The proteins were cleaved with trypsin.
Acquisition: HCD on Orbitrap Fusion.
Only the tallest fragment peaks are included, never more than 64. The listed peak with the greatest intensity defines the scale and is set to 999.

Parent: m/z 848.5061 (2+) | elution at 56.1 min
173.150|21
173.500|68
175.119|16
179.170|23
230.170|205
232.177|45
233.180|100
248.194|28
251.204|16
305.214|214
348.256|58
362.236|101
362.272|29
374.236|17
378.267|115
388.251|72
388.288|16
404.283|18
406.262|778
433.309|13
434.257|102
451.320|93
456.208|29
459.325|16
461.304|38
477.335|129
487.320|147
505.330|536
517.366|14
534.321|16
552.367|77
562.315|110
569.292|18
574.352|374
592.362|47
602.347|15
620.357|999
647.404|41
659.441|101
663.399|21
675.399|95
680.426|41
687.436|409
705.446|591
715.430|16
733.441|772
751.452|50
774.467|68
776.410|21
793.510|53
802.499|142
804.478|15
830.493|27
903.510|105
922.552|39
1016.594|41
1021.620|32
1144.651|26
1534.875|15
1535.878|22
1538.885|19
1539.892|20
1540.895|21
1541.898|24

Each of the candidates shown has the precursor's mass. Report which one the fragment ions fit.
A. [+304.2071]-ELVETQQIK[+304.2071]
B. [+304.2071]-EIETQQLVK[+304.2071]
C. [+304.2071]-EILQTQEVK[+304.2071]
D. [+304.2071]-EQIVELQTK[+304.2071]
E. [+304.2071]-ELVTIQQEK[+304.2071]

The answer is D. Matched b and y ions per candidate: 2 for A, 2 for B, 2 for C, 13 for D and 2 for E.

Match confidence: 0.99
Assigned peaks: y1 451.320, y2 552.367, y3 680.426, y4 793.510, y5 922.552, y6 1021.620, b1 434.257, b2 562.315, b3 675.399, b4 774.467, b5 903.510, b6 1016.594, b7 1144.651, y1-H2O 433.309, y3-NH3 663.399, y4-H2O++ 388.251, a1 406.262, a2 534.321, a3 647.404, whole tag 305.214